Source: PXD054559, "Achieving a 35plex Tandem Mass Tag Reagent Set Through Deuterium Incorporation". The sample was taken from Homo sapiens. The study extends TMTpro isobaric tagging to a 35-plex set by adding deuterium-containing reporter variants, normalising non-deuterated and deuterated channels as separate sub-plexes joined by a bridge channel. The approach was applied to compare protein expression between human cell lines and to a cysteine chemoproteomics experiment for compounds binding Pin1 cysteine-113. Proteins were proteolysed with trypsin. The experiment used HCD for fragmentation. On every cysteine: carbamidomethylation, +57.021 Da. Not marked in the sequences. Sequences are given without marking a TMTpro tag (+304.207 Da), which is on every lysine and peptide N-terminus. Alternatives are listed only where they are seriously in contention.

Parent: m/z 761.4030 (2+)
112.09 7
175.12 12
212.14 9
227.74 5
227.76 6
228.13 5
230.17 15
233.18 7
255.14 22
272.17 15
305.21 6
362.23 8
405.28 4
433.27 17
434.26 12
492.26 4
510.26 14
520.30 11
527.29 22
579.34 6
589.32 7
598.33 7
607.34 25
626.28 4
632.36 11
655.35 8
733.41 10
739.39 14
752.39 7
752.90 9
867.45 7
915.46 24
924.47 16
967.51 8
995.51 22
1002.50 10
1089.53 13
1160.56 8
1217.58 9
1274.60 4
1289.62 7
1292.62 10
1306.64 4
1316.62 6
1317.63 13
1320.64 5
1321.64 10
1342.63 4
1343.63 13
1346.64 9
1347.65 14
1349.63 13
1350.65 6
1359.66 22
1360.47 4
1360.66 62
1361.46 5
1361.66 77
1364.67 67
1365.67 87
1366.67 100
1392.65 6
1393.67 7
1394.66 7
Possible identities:
1) GASSPYGAPGTPR	high
Mods: only the fixed ones
Monoisotopic mass: 1520.7908 Da
Bond coverage: 9 of 12
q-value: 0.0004
Precursor neutral mass: 1520.791 Da
Peak annotations: y1 = 175.12, y2 = 272.17, y5 = 527.29, y6 = 598.33, y7 = 655.35, y9 = 915.46, y10 = 1002.50, y11 = 1089.53, y12 = 1160.56, b1 = 362.23, b2 = 433.27, b3 = 520.30, b4 = 607.34, b6 = 867.45, b7 = 924.47, b8 = 995.51, y2-NH3 = 255.14, y5-NH3 = 510.26, b4-H2O = 589.32, a2 = 405.28, a4 = 579.34, a8 = 967.51, parent-H2O²⁺ = 752.39, R-NH3 immonium = 112.09, intact tag = 305.21